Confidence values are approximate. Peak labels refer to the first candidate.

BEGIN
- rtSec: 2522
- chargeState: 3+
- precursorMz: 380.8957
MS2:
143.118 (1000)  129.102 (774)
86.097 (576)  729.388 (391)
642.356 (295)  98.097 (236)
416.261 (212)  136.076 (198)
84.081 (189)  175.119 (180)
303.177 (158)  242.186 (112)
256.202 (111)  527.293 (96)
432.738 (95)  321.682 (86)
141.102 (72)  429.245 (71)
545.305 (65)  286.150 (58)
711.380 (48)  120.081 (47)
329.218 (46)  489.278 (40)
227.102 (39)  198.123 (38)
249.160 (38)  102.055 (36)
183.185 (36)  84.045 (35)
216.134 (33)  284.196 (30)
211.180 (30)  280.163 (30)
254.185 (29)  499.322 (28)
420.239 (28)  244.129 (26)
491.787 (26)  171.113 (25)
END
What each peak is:
175.119: y1
303.177: y2
416.261: y3
545.305: y4
642.356: y5
321.682: y5^2
729.388: y6
429.245: y7^2
171.113: b1
284.196: b2
499.322: b4
286.150: y2-NH3
527.293: y4-H2O
711.380: y6-H2O
420.239: y7-H2O^2
143.118: a1
256.202: a2
198.123: KS-H2O internal
216.134: KS internal
227.102: PE internal
242.186: LK internal
329.218: LKS internal
84.045: immonium E-H2O
84.081: immonium K-NH3
86.097: immonium L/I
102.055: immonium E
Top hit: [Carbamidomethyl]-ILKSPEIQR
Confidence: good, 90%
PTMs: carbamidomethylation on the N-terminus
Share of listed intensity explained: 70%
Cleavages seen: 8 of 8
Source protein: Large ribosomal subunit protein uL4 (Rpl4, Q9D8E6)
Protein's organism: Mus musculus
Residues the ladder does not order: none

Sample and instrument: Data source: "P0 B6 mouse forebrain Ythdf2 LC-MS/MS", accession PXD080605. This sample is of Mus musculus origin. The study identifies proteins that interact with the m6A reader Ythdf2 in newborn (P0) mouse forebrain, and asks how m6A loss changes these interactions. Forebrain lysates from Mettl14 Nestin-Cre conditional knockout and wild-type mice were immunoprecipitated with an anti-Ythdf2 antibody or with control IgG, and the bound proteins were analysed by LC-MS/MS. Sample details: strain: C57BL/6; material: forebrain; time: postnatal day 0; genotype: Mettl14 conditional knockout (Nestin-Cre); treatment: Ythdf2 antibody pull-down; extract: co-immunoprecipitation, in-gel digest. Proteins were subjected to digestion with trypsin. Fragmentation was carried out by HCD, with Q Exactive Plus as the instrument.